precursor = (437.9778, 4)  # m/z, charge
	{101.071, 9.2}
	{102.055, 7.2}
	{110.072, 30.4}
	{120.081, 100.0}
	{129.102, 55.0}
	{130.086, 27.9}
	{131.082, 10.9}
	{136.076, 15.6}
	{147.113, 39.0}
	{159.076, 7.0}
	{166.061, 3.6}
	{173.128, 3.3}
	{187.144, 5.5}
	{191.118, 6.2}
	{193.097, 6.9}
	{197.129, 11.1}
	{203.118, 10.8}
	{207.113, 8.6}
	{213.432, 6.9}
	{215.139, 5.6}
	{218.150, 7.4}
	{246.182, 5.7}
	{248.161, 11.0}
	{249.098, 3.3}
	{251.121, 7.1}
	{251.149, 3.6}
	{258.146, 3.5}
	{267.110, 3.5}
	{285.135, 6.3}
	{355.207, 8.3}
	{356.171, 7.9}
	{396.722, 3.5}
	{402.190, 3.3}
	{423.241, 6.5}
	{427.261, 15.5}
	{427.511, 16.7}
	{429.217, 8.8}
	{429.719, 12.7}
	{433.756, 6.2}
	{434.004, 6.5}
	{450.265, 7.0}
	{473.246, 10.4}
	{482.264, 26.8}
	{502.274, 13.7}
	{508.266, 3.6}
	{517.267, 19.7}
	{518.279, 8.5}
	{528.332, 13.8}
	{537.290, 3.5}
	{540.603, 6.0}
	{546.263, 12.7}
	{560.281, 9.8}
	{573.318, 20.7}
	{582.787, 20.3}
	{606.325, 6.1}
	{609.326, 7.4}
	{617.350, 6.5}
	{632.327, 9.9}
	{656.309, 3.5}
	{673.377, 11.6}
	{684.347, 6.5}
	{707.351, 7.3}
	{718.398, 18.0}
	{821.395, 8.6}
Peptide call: LTRSQSFNNQAFHAK
Match probability: 90%
Calculated mass: 1747.8754 Da
Mass error: +3.8 ppm
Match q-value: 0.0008
From protein: Serine/threonine-protein phosphatase 4 regulatory subunit 4 (Ppp4r4, Q8C0Y0)
Observed mass: 1747.882 Da
What each peak is:
- y1, 147.113
- y2, 218.150
- y3, 355.207
- y4, 502.274
- y5, 573.318
- b2, 215.139
- y1-H2O, 129.102
- y1-NH3, 130.086
- y6-NH3, 684.347
- b2-H2O, 197.129
- a2, 187.144
- int(AFH), 356.171
- int(TRSQ), 473.246
- immonium Q, 101.071
- immonium H, 110.072
- immonium F, 120.081

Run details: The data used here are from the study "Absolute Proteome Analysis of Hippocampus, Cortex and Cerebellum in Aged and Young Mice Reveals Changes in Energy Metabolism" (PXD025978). Organism(s): Mus musculus. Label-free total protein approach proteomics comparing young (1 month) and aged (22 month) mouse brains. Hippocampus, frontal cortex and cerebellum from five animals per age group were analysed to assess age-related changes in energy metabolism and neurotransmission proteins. Sample details: strain: C57BL/10J; extract: SDS lysate, MED FASP LysC and trypsin digest. Proteolytic enzyme: trypsin. Fragment spectra were generated by HCD and measured on Q Exactive HF.